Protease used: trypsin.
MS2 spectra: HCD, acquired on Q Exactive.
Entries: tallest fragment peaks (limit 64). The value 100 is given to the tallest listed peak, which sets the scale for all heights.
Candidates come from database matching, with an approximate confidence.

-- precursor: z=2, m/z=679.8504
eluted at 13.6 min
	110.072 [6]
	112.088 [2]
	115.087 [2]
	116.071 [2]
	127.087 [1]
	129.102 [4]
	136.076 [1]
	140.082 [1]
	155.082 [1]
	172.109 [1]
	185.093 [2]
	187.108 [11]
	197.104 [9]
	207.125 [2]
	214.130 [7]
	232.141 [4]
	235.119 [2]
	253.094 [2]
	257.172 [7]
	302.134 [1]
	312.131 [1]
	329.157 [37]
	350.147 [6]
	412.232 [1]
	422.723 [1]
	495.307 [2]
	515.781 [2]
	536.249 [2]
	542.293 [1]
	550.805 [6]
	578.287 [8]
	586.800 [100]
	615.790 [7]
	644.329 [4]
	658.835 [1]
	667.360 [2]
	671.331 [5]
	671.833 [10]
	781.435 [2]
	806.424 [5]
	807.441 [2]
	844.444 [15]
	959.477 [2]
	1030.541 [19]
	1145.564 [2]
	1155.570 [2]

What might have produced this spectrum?
GRDPGALRPHDPA - confident

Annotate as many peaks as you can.
110.072 [imm(H)], 112.088 [imm(R-NH3)], 127.087 [int(PG-CO)], 155.082 [int(PG)], 187.108 [y2], 197.104 [b2-NH3], 207.125 [int(PH-CO)], 214.130 [b2], 235.119 [int(PH)], 253.094 [int(HD)], 302.134 [y3], 312.131 [b3-NH3], 329.157 [b3], 350.147 [int(PHD)], 412.232 [b8²⁺], 495.307 [int(PGALR)], 515.781 [y10²⁺], 536.249 [y5], 578.287 [b11-NH3²⁺], 586.800 [b11²⁺], 667.360 [b7], 671.331 [prec-NH3²⁺], 806.424 [b8-NH3], 1030.541 [y10], 1145.564 [y11], 1155.570 [b11-NH3]

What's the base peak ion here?
The peak at m/z 586.800 belongs to b11²⁺, i.e. the first 11 residues (GRDPGALRPHD), charge 2+.

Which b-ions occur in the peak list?
b2, b3, b7, b8 and b11.

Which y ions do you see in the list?
y2, y3, y5, y10 and y11.